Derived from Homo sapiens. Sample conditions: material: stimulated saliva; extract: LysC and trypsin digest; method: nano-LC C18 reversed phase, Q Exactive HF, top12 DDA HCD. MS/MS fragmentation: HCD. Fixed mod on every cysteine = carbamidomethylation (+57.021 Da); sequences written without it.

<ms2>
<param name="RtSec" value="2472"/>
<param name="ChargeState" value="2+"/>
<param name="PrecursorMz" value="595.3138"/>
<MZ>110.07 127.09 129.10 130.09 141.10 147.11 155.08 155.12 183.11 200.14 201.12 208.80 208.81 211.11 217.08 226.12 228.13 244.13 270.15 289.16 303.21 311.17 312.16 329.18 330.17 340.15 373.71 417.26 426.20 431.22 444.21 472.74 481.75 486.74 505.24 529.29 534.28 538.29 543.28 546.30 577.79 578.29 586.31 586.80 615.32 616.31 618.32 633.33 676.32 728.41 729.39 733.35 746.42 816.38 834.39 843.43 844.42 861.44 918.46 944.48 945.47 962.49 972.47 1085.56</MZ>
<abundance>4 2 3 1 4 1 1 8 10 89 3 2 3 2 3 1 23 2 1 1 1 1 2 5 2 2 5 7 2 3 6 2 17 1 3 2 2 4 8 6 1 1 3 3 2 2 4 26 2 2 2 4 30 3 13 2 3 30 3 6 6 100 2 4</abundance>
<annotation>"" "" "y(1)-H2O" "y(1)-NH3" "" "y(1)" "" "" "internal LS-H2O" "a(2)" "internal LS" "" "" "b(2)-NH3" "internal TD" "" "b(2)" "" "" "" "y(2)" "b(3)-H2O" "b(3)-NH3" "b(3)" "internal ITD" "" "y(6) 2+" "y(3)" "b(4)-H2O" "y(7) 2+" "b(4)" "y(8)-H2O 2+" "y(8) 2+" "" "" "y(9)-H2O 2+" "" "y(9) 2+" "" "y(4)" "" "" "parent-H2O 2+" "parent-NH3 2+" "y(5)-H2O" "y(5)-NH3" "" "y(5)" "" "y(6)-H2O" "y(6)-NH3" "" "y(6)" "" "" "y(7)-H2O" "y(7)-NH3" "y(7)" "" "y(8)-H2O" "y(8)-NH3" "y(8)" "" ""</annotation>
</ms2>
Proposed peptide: NITDLSENRK
Assignment confidence: confident
Next best: n/a
Monoisotopic mass: 1188.6099 Da; Explained intensity: 83%; Bonds covered: 9 of 9